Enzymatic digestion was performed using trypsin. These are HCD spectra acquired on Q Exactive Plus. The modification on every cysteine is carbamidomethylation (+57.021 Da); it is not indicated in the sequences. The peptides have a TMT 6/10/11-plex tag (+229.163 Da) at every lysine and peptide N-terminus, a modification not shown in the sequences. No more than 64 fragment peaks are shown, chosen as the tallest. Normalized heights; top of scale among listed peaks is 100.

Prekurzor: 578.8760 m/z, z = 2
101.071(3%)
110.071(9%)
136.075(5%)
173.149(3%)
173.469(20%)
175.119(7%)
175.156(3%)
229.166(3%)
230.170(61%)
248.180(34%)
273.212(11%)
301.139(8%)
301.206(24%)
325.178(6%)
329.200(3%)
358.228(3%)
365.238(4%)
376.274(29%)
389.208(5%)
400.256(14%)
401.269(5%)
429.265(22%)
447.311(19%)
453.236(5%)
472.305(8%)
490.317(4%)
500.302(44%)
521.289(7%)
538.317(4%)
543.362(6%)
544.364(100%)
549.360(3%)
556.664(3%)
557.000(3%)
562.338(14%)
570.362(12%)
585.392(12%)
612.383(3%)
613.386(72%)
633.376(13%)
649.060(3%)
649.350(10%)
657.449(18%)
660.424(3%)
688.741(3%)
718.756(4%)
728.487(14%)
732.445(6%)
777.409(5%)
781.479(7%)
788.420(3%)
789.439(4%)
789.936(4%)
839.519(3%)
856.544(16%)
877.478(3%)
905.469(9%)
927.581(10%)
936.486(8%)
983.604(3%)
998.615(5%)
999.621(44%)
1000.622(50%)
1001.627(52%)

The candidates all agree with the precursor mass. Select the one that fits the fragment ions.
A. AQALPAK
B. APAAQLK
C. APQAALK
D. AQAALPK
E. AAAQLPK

The answer is A. In terms of matched b and y ions, the counts are 11 for A, 4 for B, 4 for C, 8 for D and 4 for E.

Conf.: firm
Annotated peaks: 544.364 = y3, 613.386 = b4, 230.170 = whole tag, 500.302 = b3, 376.274 = y1, 301.206 = b1, 429.265 = b2, 447.311 = y2, 657.449 = y4, 856.544 = y6, 728.487 = y5, 570.362 = p-NH3++, 585.392 = a4, 273.212 = a1, 472.305 = a3, 781.479 = b6, 401.269 = a2, 839.519 = y6-NH3, 101.071 = Imm-Q